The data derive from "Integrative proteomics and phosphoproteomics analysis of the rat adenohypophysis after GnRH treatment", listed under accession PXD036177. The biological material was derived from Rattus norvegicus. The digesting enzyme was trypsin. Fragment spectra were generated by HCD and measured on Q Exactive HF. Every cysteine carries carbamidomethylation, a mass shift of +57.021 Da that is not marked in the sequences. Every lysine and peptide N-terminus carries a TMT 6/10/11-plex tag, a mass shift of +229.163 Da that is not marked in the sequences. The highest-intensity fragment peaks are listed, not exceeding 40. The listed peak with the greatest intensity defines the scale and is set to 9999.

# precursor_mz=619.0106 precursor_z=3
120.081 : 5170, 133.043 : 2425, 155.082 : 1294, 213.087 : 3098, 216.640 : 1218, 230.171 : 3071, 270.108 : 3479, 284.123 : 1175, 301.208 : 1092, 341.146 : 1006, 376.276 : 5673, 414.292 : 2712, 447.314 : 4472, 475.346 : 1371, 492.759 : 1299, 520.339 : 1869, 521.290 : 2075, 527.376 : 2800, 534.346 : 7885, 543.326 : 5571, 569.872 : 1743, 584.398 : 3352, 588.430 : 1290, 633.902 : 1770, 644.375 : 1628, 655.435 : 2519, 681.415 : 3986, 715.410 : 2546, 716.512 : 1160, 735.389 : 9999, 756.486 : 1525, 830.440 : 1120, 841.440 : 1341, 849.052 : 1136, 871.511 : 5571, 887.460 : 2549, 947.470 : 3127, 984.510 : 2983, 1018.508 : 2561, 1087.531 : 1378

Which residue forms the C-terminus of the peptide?
R, arginine.

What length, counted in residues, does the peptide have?
Its length is 17 residues.

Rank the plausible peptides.
ALIGATDPGDATPGTIR
Probability: 99%

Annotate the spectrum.
543.326 is y5; 644.375 is y6; 715.410 is y7; 830.440 is y8; 887.460 is y9; 984.510 is y10; 492.759 is y10²⁺; 301.208 is b1; 414.292 is b2; 527.376 is b3; 584.398 is b4; 655.435 is b5; 756.486 is b6; 871.511 is b7; 270.108 is DPG internal; 341.146 is PGDA internal; 230.171 is tag ion